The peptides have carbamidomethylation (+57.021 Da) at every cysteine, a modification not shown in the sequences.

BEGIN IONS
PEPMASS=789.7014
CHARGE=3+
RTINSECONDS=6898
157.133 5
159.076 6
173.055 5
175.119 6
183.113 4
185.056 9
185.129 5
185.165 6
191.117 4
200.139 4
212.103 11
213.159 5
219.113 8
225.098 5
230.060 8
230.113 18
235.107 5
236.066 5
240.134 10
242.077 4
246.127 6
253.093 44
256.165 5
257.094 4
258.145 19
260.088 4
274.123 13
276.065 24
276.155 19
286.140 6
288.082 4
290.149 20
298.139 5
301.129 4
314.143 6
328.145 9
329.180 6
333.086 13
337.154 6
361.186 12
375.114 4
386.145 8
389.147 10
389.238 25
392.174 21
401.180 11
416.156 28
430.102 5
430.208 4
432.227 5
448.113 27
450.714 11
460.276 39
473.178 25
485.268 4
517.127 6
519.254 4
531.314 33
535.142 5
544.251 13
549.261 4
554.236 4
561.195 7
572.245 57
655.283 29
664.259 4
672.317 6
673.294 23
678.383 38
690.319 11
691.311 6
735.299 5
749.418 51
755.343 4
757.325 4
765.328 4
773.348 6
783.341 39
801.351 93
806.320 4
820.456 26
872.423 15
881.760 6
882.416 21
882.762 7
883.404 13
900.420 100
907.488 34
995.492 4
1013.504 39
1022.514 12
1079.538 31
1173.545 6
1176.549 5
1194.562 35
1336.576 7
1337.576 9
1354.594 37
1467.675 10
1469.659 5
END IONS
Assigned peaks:
276.16 → y(2)
389.24 → y(3)
460.28 → y(4)
531.31 → y(5)
678.38 → y(6)
749.42 → y(7)
820.46 → y(8)
907.49 → y(9)
1022.51 → y(10)
1079.54 → y(11)
1194.56 → y(12)
1354.59 → y(13)
1467.68 → y(14)
253.09 → b(2)
416.16 → b(3)
473.18 → b(4)
572.25 → b(5)
673.29 → b(6)
337.15 → b(6)^2
801.35 → b(7)
401.18 → b(7)^2
900.42 → b(8)
450.71 → b(8)^2
1013.50 → b(9)
1173.55 → b(10)
258.15 → y(2)-18
1176.55 → y(12)-18
1336.58 → y(13)-18
1337.58 → y(13)-17
554.24 → b(5)-18
655.28 → b(6)-18
328.15 → b(6)-18^2
783.34 → b(7)-18
392.17 → b(7)-18^2
882.42 → b(8)-18
995.49 → b(9)-18
225.10 → a(2)
544.25 → a(5)
872.42 → a(8)
157.13 → internal AL-28
159.08 → internal SA
173.06 → internal DG
185.13 → internal AL
185.17 → internal VL-28
191.12 → internal AF-28
212.10 → internal TQ-18
213.16 → internal VL
219.11 → internal AF
230.11 → internal TQ
242.08 → internal GDS-18
246.13 → internal LC-28
256.17 → internal AAL
260.09 → internal GDS
274.12 → internal LC
276.07 → internal CD
288.08 → internal DGD
290.15 → internal AAF
301.13 → internal HY
329.18 → internal VTQ
333.09 → internal CDG
361.19 → internal AAFA
375.11 → internal DGDS
389.15 → internal LCD
448.11 → internal CDGD
Rank 1: DHYGVTQVLCDGDSAAFAALEK - near certain
Monoisotopic mass: 2366.0849 Da | Precursor error: -1.1 ppm | Intensity explained: 86% | Backbone bonds with an ion: 19 of 21 | Protein match: Aspartate--tRNA(Asp/Asn) ligase (aspS, Q5LUX6) | Position in protein: 43-64 | Organism: Ruegeria pomeroyi | Order not fixed by the main ion series: D1-H2, E21-K22

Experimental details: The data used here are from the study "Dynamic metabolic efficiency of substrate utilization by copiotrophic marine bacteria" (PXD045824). Organisms in this study: Alteromonas macleodii and Ruegeria pomeroyi DSS-3. Experimental condition: strain: DSS-3; material: cells; medium: acetate. The peptides result from digestion with trypsin. Analysis was carried out on Orbitrap Fusion.